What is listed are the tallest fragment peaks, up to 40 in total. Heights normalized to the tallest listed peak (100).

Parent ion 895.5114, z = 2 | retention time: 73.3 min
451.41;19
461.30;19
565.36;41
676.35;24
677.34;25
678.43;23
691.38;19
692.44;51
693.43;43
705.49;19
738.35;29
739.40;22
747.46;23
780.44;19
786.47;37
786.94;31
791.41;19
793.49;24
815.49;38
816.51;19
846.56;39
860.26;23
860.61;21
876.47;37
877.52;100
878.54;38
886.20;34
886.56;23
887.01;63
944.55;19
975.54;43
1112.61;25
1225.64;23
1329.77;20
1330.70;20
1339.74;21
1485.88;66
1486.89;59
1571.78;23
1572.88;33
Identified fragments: y1 +K(+304.21) 451.41 | y2 +N 565.36 | y3 +I 678.43 | y4 +H 815.49 | y5 +E 944.55 | y9 1329.77 | b2 +(+304.21)-GV 461.30 | b4 +SQ 676.35 | b5 +A 747.46 | b6 +V 846.56 | b7 +E 975.54 | b8 +H 1112.61 | b9 +I 1225.64 | b10 +N 1339.74 | parent-H2O++ 886.20 | y4 13C 816.51 | y9 13C 1330.70
Matches:
1) (+304.21)-GVSQAVEHINK(+304.21): 99%
Modifications: an iTRAQ 8-plex tag on the N-terminus and an iTRAQ 8-plex tag on K11
Elemental formula: C64[13C]14H132N22[15N]2O23
Calculated monoisotopic mass: 1789.0308 Da
Precursor mass error: -12.6 ppm
Explained intensity: 35%
Bond coverage: 8 of 10
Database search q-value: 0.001

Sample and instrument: The sample was obtained from Mus musculus. Transcardiac 2% formaldehyde perfusion crosslinking; brain lysate immunoprecipitation with anti-PrP Fab (HuM-D18) beads; acid elution, TCEP reduction, 4-vinylpyridine alkylation, trypsin digestion, iTRAQ 8-plex labelling, C18 cleanup; LC-MS/MS on Orbitrap Fusion. The sample: material: brain; treatment: in vivo formaldehyde crosslinking (transcardiac perfusion); extract: anti-PrP immunoprecipitation eluate (HuM-D18 Fab), tryptic peptides. Proteolysis: trypsin. Peptides were fragmented with CID and the spectra were recorded on Orbitrap Fusion. Fragment masses are of low resolution, good to about 0.5 m/z.